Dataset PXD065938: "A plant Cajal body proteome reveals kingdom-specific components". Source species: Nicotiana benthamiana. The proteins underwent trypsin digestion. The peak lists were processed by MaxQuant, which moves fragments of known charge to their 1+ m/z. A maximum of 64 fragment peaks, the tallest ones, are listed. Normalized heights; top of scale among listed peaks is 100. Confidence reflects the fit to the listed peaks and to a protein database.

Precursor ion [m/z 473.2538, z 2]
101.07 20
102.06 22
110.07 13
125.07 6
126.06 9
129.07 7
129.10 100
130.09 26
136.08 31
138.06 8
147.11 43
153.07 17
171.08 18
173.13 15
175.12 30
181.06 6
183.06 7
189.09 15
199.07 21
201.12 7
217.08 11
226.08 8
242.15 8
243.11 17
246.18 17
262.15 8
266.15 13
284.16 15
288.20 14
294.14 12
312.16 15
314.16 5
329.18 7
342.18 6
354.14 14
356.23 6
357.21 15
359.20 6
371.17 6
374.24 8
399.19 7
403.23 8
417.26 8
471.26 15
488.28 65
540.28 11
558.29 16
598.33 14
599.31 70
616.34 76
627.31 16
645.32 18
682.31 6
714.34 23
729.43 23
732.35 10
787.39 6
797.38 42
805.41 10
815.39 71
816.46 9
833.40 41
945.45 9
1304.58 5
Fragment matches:
101.07 imm(Q)
102.06 a1
129.10 y1-H2O
130.09 y1-NH3
147.11 y1
189.09 a2
199.07 b2-H2O
217.08 b2
246.18 y2
312.16 b3-H2O
329.18 int SIQ
342.18 int NQV
356.23 y3-H2O
357.21 y3-NH3
371.17 int QNQ
374.24 y3
471.26 y4-NH3
488.28 y4
599.31 y5-NH3
616.34 y5
682.31 b6-H2O
729.43 y6
816.46 y7
Match: ESIQNQVK
ID confidence: 0.99
Alternatives: none
Precursor error: +0.4 ppm | Share of listed intensity explained: 50% | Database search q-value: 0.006 | Measured neutral mass: 944.493 Da | Order not shown by the fragments: none